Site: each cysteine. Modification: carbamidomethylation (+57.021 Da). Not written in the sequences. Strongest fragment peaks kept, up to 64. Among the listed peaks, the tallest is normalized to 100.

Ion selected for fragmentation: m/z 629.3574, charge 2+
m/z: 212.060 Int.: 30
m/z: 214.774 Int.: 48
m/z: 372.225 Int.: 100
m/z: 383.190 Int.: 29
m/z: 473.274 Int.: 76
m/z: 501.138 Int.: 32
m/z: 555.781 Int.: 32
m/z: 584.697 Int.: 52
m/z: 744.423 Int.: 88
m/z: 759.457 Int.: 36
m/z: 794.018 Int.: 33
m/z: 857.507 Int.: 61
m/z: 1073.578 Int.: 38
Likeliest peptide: LASELAK[+72.0211]TPQK, probable
Share of listed intensity explained: 60%; Bonds covered: 5 of 10; Source protein: Origin recognition complex subunit 2 (ORC2, Q13416); Location: 109-119; Protein's organism: Homo sapiens; Order not shown by the fragments: L1-A2, S3-E4, A6-K7, P9-K11
Peak identities: y3 (372.225), y4 (473.274), y6 (744.423), y7 (857.507), y9 (1073.578), b4-H2O (383.190)

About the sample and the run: Sample: Homo sapiens. Experimental condition: strain: HepG2; material: cells; health: hepatoblastoma; genotype: wild type; extract: lysine lactylation peptide enrichment (pan anti-Kla). Proteins were subjected to digestion with trypsin. Instrument = Q Exactive HF; fragmentation = HCD.